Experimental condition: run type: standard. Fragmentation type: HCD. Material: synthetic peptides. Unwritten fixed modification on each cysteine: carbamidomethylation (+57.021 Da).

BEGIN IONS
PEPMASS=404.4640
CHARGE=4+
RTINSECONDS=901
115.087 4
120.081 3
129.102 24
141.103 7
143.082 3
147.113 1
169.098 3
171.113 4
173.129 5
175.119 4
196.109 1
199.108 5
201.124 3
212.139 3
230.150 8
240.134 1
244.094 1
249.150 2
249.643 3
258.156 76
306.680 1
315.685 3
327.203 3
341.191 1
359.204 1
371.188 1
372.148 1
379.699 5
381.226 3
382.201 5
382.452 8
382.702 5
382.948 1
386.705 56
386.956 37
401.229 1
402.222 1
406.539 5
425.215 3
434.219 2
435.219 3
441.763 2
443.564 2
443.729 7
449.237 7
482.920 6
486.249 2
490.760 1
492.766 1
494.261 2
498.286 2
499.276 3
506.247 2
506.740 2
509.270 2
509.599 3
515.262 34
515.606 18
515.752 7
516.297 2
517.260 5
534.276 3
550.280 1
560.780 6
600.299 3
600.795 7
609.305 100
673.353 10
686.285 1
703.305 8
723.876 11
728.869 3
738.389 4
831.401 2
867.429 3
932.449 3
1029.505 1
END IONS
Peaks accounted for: y1 +R at 175.119 | y4++ +PSR at 258.156 | y6++ +QD at 379.699 | y7++ +Q at 443.729 | y8++ +F at 517.260 | y9++ +S at 560.780 | y10++ +P at 609.305 | y10+++ at 406.539 | y11++ +K at 673.353 | y11+++ at 449.237 | y12++ +T at 723.876 | y12+++ at 482.920 | y13++++ +P at 386.705 | b2 +AP at 169.098 | y3-NH3 at 401.229 | y4-H2O++ at 249.150 | y4-NH3++ at 249.643 | y6-NH3++ at 371.188 | y7-NH3++ at 435.219 | y10-H2O++ at 600.299 | y10-NH3++ at 600.795 | a2 at 141.103 | PT-CO internal at 171.113 | PT internal at 199.108 | TK-H2O internal at 212.139 | TK internal at 230.150 | QD internal at 244.094 | PTK internal at 327.203 | PSR internal at 341.191 | QQD internal at 372.148 | PSFQQD internal at 703.305 | immonium F at 120.081 | y13++++ isotope at 386.956
Call: APTKPSFQQDPSRR (almost certain)
Formula: C69H111N23O22; Theoretical neutral mass: 1613.8274 Da; Intensity explained: 69%